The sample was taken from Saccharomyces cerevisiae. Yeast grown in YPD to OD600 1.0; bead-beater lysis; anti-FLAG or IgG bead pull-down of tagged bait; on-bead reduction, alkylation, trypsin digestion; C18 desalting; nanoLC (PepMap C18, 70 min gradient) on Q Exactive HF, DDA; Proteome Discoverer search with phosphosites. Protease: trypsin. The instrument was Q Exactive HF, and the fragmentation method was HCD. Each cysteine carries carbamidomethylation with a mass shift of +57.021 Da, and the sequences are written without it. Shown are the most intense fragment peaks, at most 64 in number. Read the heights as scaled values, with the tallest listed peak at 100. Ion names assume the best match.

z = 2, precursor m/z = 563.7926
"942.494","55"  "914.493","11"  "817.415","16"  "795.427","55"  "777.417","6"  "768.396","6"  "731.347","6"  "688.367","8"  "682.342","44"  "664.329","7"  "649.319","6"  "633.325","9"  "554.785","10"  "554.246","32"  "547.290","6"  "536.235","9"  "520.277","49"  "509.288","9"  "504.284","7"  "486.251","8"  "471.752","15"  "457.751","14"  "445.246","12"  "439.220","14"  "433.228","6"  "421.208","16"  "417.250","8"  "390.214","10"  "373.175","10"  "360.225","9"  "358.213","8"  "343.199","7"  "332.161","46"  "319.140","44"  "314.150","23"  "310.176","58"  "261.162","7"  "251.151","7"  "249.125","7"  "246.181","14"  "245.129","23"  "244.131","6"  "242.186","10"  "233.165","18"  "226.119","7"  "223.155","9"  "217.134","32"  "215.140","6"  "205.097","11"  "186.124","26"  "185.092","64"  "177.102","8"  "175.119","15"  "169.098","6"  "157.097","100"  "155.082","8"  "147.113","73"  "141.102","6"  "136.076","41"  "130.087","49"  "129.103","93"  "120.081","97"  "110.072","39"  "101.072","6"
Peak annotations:
imm F: 120.081
y1-H2O: 129.103
y1-NH3: 130.087
imm Y: 136.076
y1: 147.113
a2: 157.097
b2: 185.092
int(PF-CO): 217.134
int(FL-CO): 233.165
int(LK): 242.186
int(KD): 244.131
int(PF): 245.129
int(FL): 261.162
y2: 310.176
b3-H2O: 314.150
b3: 332.161
int(PFL): 358.213
int(KDE): 373.175
a4: 417.250
y3-H2O: 421.208
y3: 439.220
b4: 445.246
y7²⁺: 471.752
int(FLKD): 504.284
y8²⁺: 520.277
y4-H2O: 536.235
y4: 554.246
precursor-H2O²⁺: 554.785
y5-H2O: 664.329
y5: 682.342
b6: 688.367
y6-H2O: 777.417
y6: 795.427
b7: 817.415
y7: 942.494
Assignment: SPFLKDEYK (99%)
Theoretical neutral mass: 1125.5706 Da | Share of listed intensity explained: 78% | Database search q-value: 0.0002 | Protein match: Elongation factor 1-gamma 1 (CAM1, P29547) | Protein positions: 198-206 | Taxon: Saccharomyces cerevisiae | Precursor neutral mass: 1125.571 Da